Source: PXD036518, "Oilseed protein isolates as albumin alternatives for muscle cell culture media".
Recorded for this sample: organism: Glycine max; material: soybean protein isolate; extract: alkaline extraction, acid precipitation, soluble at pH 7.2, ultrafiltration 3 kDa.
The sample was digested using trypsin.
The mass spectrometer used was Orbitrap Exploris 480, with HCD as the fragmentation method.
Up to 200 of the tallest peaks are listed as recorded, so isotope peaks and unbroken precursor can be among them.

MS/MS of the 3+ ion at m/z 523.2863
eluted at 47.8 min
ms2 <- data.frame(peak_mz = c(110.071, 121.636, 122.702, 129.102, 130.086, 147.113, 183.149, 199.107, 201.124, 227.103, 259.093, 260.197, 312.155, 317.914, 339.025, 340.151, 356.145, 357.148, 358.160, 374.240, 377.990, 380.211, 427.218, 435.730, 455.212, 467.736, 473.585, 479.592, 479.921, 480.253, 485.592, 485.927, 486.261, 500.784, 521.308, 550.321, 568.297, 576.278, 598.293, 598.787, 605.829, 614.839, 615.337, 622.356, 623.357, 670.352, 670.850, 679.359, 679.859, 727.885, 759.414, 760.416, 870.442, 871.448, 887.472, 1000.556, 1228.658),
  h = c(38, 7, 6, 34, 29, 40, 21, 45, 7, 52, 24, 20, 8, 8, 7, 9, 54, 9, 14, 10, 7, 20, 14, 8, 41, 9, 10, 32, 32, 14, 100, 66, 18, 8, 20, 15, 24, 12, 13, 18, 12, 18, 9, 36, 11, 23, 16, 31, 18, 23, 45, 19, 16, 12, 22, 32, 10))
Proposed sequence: LPEEVIQHTFNLK - high, 99%
Modified residues: none | Explained intensity: 85% | Backbone bonds with an ion: 12 of 12 | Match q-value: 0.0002 | Neutral mass: 1566.837 Da | Peptide ends: one end was not made by the enzyme
Fragment assignments: 110.071 -> imm H, 129.102 -> y1-H2O, 130.086 -> y1-NH3, 147.113 -> y1, 183.149 -> a2, 199.107 -> internal PE-CO, 227.103 -> internal PE, 259.093 -> internal EE, 260.197 -> y2, 340.151 -> internal EEV-H2O, 356.145 -> internal PEE, 357.148 -> internal PEE isotope, 358.160 -> internal EEV, 374.240 -> y3, 380.211 -> y6++, 435.730 -> y7-NH3++, 455.212 -> internal PEEV, 480.253 -> internal IQHT, 485.592 -> y12+++, 485.927 -> y12+++ isotope, 486.261 -> y12+++ 2nd isotope, 500.784 -> y8++, 521.308 -> y4, 550.321 -> y9++, 568.297 -> b5, 605.829 -> y10-H2O++, 614.839 -> y10++, 615.337 -> y10++ isotope, 622.356 -> y5, 623.357 -> y5 isotope, 670.352 -> y11-H2O++, 670.850 -> y11-H2O++ isotope, 679.359 -> y11++, 679.859 -> y11++ isotope, 727.885 -> y12++, 759.414 -> y6, 760.416 -> y6 isotope, 870.442 -> y7-NH3, 871.448 -> y7-NH3 isotope, 887.472 -> y7, 1000.556 -> y8, 1228.658 -> y10